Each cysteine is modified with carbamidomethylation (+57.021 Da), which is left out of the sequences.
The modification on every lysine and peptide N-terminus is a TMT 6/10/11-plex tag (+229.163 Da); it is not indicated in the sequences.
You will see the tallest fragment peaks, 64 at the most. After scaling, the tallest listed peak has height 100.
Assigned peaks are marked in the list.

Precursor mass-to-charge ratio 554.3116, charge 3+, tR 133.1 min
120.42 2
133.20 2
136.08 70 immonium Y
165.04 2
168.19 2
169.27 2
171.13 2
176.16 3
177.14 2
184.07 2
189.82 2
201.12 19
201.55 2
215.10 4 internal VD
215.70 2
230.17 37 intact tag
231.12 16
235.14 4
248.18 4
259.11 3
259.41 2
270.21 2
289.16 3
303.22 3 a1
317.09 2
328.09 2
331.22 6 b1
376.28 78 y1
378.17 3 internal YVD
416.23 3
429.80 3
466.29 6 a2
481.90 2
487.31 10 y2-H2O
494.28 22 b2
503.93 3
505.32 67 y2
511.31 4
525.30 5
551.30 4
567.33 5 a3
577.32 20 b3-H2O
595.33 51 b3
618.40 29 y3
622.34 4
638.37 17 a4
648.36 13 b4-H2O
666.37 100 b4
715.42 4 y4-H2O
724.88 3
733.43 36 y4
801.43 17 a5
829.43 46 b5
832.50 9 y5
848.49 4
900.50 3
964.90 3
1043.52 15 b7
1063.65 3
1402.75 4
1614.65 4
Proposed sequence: TYTAYVDLEK
Certainty: 99%
Lower-ranked matches: -
Chemical formula: C71[13C]8H123N13[15N]2O23; Theoretical neutral mass: 1659.9125 Da; Bond coverage: 9 of 9; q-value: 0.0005; From protein: Tyrosine--tRNA ligase, cytoplasmic (YARS1, P54577); Protein's organism: Homo sapiens; Neutral mass: 1659.913 Da

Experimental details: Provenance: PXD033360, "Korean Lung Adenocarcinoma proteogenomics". Biological source: Homo sapiens. Experimental condition: material: lung tissue; clinical group: never-smoker lung adenocarcinoma without EGFR or ALK alteration; extract: tryptic peptides, high-pH reversed-phase fraction, global proteome; fraction: 12. Protein cleavage by trypsin. Instrument: Q Exactive (fragmentation by HCD).